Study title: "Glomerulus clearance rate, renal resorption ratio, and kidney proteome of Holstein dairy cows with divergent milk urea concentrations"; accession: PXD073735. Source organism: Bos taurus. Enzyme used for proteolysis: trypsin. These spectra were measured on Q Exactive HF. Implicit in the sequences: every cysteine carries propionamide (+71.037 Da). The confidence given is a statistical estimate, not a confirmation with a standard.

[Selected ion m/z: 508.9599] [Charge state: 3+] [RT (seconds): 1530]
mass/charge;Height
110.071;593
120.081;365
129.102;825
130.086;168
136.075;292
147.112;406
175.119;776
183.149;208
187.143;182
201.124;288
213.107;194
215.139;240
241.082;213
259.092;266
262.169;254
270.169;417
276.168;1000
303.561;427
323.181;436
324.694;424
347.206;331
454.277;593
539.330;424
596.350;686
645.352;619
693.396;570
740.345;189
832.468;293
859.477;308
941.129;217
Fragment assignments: 175.119 = y1+ +R | 539.330 = y5+ | 270.169 = y5++ | 596.350 = y6+ +G | 347.206 = y7++ +P | 454.277 = b4+ | 276.168 = b5++ +P | 324.694 = b6++ +P | 832.468 = b8+ +PS | 859.477 = y9-H2O+ | 120.081 = b2-NH3++
Interpretation: VRPTPPPSPGPAVPR (prob. 99%)
Formula: C69H113N21O18
Calculated mass: 1523.8572 Da
Intensity explained: 46%
Backbone bonds with an ion: 7 of 14
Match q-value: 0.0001
Protein: Taperin (TPRN, G3MWU7)
Position in protein: 217-231
Organism: Bos taurus